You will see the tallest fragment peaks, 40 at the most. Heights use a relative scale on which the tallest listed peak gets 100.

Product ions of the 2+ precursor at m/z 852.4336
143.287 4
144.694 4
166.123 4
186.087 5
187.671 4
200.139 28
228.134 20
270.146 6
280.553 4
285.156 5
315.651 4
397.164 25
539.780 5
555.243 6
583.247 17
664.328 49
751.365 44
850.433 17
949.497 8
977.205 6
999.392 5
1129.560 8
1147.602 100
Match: NLGSGQPTVVSPEQYK (probable, 90%)
Mods: none
Elemental formula: C74H118N20O26
Calculated mass: 1702.8526 Da
Cleavages seen: 7 of 15
Measured neutral mass: 1702.853 Da
Order taken from the database: N1-L2, S4-Q6, P7-T8, P12-K16
Assigned peaks:
y5 664.33
y6 751.37
y7 850.43
y8 949.50
y10 1147.60
b2 228.13
b3 285.16
a2 200.14
int(GQ) 186.09

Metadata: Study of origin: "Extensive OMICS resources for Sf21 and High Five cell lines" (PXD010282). The study's record names Spodoptera frugiperda and Trichoplusia ni. The sample: strain: High Five; material: cells; extract: tryptic peptides, high pH reversed-phase prefractionated; method: MaxQuant Andromeda peak list, HCD FTMS. Proteins were subjected to digestion with trypsin. Note that fragments of known charge are reported as if singly charged.